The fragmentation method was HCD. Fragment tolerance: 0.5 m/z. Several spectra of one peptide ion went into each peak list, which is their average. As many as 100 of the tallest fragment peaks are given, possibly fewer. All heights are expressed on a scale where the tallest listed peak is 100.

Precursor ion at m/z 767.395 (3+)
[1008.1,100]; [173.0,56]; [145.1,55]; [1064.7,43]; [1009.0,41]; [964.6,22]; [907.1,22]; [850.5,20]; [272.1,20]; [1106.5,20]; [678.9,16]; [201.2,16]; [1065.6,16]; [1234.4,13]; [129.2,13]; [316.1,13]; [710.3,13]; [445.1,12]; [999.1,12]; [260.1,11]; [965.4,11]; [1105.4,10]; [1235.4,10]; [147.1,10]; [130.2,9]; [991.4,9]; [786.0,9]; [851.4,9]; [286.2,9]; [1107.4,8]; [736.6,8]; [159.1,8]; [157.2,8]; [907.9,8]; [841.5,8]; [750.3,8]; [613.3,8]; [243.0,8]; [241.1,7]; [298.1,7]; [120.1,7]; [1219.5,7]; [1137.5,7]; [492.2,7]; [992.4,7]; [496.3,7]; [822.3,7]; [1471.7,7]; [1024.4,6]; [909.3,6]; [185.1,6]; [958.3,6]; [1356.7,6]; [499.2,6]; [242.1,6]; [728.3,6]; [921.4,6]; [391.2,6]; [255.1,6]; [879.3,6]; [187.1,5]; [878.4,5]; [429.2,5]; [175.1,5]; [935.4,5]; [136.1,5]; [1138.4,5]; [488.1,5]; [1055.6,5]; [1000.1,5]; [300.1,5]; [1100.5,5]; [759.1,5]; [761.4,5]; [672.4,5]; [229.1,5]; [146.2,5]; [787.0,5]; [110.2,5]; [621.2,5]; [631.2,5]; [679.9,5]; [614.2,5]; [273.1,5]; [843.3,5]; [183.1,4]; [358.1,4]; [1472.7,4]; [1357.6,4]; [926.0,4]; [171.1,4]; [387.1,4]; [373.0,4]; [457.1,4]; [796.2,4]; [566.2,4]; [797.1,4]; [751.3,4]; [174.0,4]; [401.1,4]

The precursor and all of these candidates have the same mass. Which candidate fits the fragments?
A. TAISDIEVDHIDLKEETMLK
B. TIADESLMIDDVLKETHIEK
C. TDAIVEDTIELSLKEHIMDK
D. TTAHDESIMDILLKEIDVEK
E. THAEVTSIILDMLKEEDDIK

Answer: A, TAISDIEVDHIDLKEETMLK. Matches (b and y ions) = 27 for A, 7 for B, 6 for C, 2 for D and 8 for E.

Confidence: very strong, 99%
Peak identities:
mz,ion
1008.1,y(17) 2+
173.0,b(2)
145.1,a(2)
1064.7,y(18) 2+
964.6,y(16) 2+
907.1,y(15) 2+
850.5,y(14) 2+
1106.5,y(9)
678.9,y(11) 2+
129.2,y(1)-H2O
710.3,y(18) 3+
999.1,y(17)-H2O 2+
260.1,y(2)
147.1,y(1)
991.4,y(8)
786.0,y(13) 2+
286.2,b(3)
1107.4,y(9) 13C
736.6,y(12) 2+
841.5,y(14)-H2O 2+
750.3,y(6)
1219.5,y(10)
492.2,y(4)
992.4,y(8) 13C
1471.7,y(12)
1356.7,y(11)
391.2,y(3)
878.4,y(7)
488.1,b(5)
110.2,H immonium
621.2,y(5)
1472.7,y(12) 13C
1357.6,y(11) 13C
751.3,y(6) 13C